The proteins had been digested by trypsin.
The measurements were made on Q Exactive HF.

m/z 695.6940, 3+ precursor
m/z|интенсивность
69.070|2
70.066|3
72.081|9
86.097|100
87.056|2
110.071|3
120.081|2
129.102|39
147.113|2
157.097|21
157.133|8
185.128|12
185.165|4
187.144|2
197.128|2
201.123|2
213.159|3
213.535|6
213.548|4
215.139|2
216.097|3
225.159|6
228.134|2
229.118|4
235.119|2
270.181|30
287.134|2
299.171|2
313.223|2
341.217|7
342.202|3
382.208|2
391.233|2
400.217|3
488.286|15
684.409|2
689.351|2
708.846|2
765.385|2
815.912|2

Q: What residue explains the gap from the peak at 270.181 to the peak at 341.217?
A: It works out to 71.036, which fits alanine (A) (residue mass 71.037).

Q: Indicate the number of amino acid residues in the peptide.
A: Length: 19 residues.

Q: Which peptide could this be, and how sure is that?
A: GVIANTLDEAEC[Carbamidomethyl]KPVPPFK (very high)

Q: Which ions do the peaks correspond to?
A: 70.07 P immonium | 72.08 V immonium | 86.10 L/I immonium | 87.06 N immonium | 120.08 F immonium | 129.10 a2 | 147.11 y1 | 157.10 b2 | 157.13 IA-CO internal | 185.13 IA internal | 185.17 VI-CO internal | 187.14 TL-CO internal | 197.13 PV internal | 201.12 LD-CO internal | 213.16 VI internal | 215.14 TL internal | 216.10 NT internal | 229.12 LD internal | 270.18 b3 | 287.13 ANT internal | 299.17 IAN internal | 313.22 a4 | 341.22 b4 | 391.23 y3 | 400.22 IANT internal | 488.29 y4 | 684.41 y6 | 708.85 y12 2+ | 765.39 y13 2+ | 815.91 y14 2+

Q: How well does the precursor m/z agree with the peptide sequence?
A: The calculated m/z is 695.6944, so the error is -0.5 ppm.

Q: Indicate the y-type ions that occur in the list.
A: y1, y3, y4, y6, y12, y13 and y14.